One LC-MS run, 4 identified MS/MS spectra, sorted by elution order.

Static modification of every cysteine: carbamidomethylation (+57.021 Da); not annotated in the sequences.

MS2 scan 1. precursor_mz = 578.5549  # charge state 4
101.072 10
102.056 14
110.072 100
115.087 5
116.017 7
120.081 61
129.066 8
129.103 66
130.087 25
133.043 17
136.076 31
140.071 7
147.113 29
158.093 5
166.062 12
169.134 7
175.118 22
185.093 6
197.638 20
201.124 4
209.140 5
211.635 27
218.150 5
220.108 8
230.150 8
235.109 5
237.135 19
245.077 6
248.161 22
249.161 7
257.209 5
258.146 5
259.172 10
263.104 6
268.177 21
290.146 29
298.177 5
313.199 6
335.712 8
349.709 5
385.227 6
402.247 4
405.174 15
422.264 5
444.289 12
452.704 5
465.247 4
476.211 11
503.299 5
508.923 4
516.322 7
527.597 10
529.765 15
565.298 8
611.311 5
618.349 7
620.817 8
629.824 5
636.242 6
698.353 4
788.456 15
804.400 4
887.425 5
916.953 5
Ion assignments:
| m/z | ion |
|---|---|
| 147.113 | y1 +K |
| 248.161 | y2 +T |
| 444.289 | y4 +PV |
| 618.349 | y6 +SS |
| 788.456 | y8 +GL |
| 268.177 | b4++ |
| 349.709 | b5++ +Y |
| 385.227 | b6++ +A |
| 465.247 | b7++ +C |
| 529.765 | b8++ +E |
| 629.824 | b10++ +VT |
| 698.353 | b11++ +H |
| 527.597 | b13+++ +QG |
| 565.298 | b14+++ +L |
| 129.103 | y1-H2O |
| 130.087 | y1-NH3 |
| 230.150 | y2-H2O |
| 259.172 | b4-H2O++ |
| 620.817 | b10-H2O++ |
| 258.146 | internal GLS |
| 298.177 | internal PVT |
| 101.072 | Q immonium |
| 102.056 | E immonium |
| 110.072 | H immonium |
| 133.043 | C(cam) immonium |
| 136.076 | Y immonium |
Suggested sequence: (+42.01)-KHKVYACEVTHQGLSSPVTK
Confidence in the match: 0.90
Runners-up: none found
Modified residues: acetylation on the N-terminus
Explained intensity: 55%
Backbone bonds with an ion: 13 of 19
Neutral mass: 2310.190 Da

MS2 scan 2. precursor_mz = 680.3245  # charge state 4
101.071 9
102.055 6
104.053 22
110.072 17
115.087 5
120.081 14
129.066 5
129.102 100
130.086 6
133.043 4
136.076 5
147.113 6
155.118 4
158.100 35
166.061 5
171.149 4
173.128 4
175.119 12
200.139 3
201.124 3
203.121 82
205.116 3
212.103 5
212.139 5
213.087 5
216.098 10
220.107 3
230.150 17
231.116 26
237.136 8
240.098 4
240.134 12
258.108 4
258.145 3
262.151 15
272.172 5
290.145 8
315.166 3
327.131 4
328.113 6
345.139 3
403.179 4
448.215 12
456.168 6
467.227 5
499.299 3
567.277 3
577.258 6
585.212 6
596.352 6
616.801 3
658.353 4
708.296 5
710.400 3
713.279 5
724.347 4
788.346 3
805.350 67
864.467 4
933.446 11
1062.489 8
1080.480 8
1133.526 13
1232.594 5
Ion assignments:
| m/z | ion |
|---|---|
| 175.119 | y1 +R |
| 262.151 | y2 +S |
| 448.215 | y4 +GE |
| 577.258 | y5 +E |
| 708.296 | y6 +M |
| 805.350 | y7 +P |
| 403.179 | y7++ |
| 933.446 | y8 +K |
| 467.227 | y8++ |
| 1062.489 | y9 +E |
| 1133.526 | y10 +A |
| 1232.594 | y11 +V |
| 616.801 | y11++ |
| 724.347 | y13++ +SQ |
| 1080.480 | y19++ |
| 231.116 | b2 +MV |
| 216.098 | y4-NH3++ |
| 203.121 | a2 |
| 173.128 | internal VT-CO |
| 201.124 | internal VT |
| 212.139 | internal TK-H2O |
| 213.087 | internal PD |
| 230.150 | internal TK |
| 240.098 | internal QE-H2O |
| 240.134 | internal EK-H2O |
| 258.108 | internal QE |
| 258.145 | internal EK |
| 315.166 | internal SQV |
| 327.131 | internal EQS-H2O |
| 328.113 | internal PDD |
| 345.139 | internal EQS |
| 585.212 | internal PDDQE |
| 101.071 | Q immonium |
| 102.055 | E immonium |
| 104.053 | M immonium |
Suggested sequence: MVVTKPDDQEQSQVAEKPMEGESR
Confidence in the match: 0.99
Runners-up: none found
Modified residues: none
Explained intensity: 59%
Backbone bonds with an ion: 13 of 23
Neutral mass: 2717.269 Da

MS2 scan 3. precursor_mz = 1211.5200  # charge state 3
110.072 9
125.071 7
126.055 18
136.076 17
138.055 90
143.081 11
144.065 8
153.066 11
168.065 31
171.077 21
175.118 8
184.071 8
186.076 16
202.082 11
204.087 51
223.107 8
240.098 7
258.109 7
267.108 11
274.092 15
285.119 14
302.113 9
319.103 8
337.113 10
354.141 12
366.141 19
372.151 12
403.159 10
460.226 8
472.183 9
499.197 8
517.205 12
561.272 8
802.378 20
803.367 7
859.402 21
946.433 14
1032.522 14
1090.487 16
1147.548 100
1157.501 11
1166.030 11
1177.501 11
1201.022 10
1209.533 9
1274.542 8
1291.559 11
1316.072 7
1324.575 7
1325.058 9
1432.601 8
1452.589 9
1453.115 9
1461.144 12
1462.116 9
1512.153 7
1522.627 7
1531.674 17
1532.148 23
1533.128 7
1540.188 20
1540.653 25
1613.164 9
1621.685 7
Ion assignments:
| m/z | ion |
|---|---|
| 460.226 | y4 |
| 561.272 | y5 +T |
| 802.378 | y8 +PGS |
| 859.402 | y9 +G |
| 946.433 | y10 +S |
| 1090.487 | y12 +GS |
| 1177.501 | y13 +S |
| 1291.559 | y14 +N |
| 1621.685 | y17 +GSW |
| 1166.030 | y24++ |
| 1209.533 | y25++ +S |
| 1324.575 | y27++ +TE |
| 1432.601 | y29++ +SE |
| 1461.144 | y30++ +G |
| 1540.188 | y32++ +GT |
| 202.082 | b3 +GGS |
| 1274.542 | y14-NH3 |
| 1157.501 | y24-NH3++ |
| 1201.022 | y25-NH3++ |
| 1316.072 | y27-NH3++ |
| 1531.674 | y32-NH3++ |
| 1613.164 | y33-NH3++ |
| 184.071 | b3-H2O |
| 285.119 | b4-H2O |
| 372.151 | b5-H2O |
| 136.076 | Y immonium |
Suggested sequence: GGSTSYGTGSETESPRNPSSAGSWNSGSSGPGSTGNRN as its M+1 isotope
Confidence in the match: 0.90
Runners-up: none found
Modified residues: none
Explained intensity: 32%
Backbone bonds with an ion: 16 of 37
Neutral mass: 3631.538 Da (M+1 peak)

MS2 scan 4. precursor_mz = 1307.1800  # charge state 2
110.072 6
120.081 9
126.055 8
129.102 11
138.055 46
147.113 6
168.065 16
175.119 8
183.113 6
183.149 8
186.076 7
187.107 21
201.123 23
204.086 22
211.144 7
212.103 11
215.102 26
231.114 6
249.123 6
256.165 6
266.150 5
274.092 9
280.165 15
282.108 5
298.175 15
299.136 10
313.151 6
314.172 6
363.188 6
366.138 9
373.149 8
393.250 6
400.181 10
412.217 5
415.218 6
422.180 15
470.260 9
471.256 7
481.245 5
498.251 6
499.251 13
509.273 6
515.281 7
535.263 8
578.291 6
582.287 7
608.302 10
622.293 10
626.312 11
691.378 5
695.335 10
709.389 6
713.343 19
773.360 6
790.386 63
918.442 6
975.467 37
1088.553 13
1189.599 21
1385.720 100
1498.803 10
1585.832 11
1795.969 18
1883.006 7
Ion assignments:
| m/z | ion |
|---|---|
| 175.119 | y1 +R |
| 422.180 | y3 +SC |
| 535.263 | y4 +I |
| 622.293 | y5 +S |
| 790.386 | y7 +PA |
| 918.442 | y8 +Q |
| 975.467 | y9 +G |
| 1088.553 | y10 +L |
| 1189.599 | y11 +T |
| 1385.720 | y13 +PV |
| 1498.803 | y14 +L |
| 1585.832 | y15 +S |
| 1795.969 | y17 +PL |
| 1883.006 | y18 +S |
| 773.360 | y7-NH3 |
| 183.113 | internal LS-H2O |
| 183.149 | internal PL-CO |
| 187.107 | internal DV-CO |
| 201.123 | internal LS |
| 211.144 | internal PL |
| 215.102 | internal DV |
| 231.114 | internal VM |
| 280.165 | internal SPL-H2O |
| 298.175 | internal SPL |
| 313.151 | internal QSP |
| 314.172 | internal DVV |
Suggested sequence: GDVVMTQSPLSLPVTLGQPASISCR
Confidence in the match: 0.90
Runners-up: none found
Modified residues: only the fixed ones
Explained intensity: 57%
Backbone bonds with an ion: 14 of 24
Neutral mass: 2612.345 Da

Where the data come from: Origin (species): Homo sapiens. The study maps proteome changes in primary human peripheral blood mononuclear cells upon inflammatory stimulation and subsequent dexamethasone treatment. This dataset holds the secreted proteins (supernatant) of untreated control cells from three donors, each measured twice. The sample: material: peripheral blood mononuclear cell culture supernatant; treatment: untreated control; extract: secreted proteins; method: Q Exactive shotgun proteomics. Fragmentation | HCD.